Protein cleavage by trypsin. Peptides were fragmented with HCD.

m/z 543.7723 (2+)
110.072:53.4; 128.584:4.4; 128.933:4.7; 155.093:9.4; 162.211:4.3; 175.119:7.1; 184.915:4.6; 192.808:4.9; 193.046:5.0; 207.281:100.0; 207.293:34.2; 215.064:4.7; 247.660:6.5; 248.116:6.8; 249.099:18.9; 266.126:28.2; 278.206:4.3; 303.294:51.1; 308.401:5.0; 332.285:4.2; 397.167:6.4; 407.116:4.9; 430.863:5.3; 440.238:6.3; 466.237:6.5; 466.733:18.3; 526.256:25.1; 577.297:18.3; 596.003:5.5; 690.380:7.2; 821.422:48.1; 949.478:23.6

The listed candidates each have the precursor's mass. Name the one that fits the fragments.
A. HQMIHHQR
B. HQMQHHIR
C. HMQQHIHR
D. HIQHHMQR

Selected: A, HQMIHHQR. b and y ions that find a matching peak: 8 for A, 6 for B, 4 for C and 2 for D.

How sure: confident
Ion assignments:
| m/z | ion |
|---|---|
| 110.072 | immonium H |
| 175.119 | y1 |
| 248.116 | b2-H2O |
| 249.099 | b2-NH3 |
| 266.126 | b2 |
| 397.167 | b3 |
| 440.238 | y3 |
| 466.733 | y7-NH3++ |
| 577.297 | y4 |
| 690.380 | y5 |
| 821.422 | y6 |
| 949.478 | y7 |